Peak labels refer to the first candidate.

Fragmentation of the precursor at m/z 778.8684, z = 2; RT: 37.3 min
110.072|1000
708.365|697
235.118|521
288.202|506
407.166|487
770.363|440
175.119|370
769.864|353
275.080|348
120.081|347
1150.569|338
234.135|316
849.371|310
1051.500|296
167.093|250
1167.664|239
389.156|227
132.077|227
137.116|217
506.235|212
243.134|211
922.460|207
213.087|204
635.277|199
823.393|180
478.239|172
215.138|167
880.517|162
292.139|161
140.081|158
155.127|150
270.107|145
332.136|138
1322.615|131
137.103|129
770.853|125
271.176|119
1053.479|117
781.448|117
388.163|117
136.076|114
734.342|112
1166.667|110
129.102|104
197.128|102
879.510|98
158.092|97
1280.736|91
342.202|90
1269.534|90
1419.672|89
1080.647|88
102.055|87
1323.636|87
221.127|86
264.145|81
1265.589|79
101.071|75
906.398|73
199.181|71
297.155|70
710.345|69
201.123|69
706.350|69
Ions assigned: 102.055 immonium E | 110.072 immonium H | 120.081 immonium F | 158.092 y1-NH3+ | 175.119 y1+ | 215.138 internal EL-CO | 235.118 b2+ | 243.134 internal EL | 270.107 internal PD(cam) | 271.176 y2-NH3+ | 288.202 y2+ | 389.156 b3-H2O+ | 407.166 b3+ | 478.239 a4+ | 506.235 b4+ | 635.277 b5+ | 706.350 a6+ | 708.365 y6+ | 710.345 y12++ | 734.342 b6+ | 769.864 prec-H2O++ | 770.363 prec-NH3++ | 823.393 y7+ | 849.371 b7+ | 906.398 b8+ | 922.460 y8+ | 1051.500 y9+ | 1150.569 y10+ | 1269.534 b11+ | 1322.615 y11+ | 1419.672 y12+
First choice: HPD(cam)VEVDGFSELR
Reliability: moderate, 75%
Alternatives: none

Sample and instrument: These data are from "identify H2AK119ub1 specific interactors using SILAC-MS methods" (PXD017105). Species of origin: Homo sapiens. Proteins were cut into peptides with trypsin. Acquisition details: instrument Q Exactive, fragmentation HCD.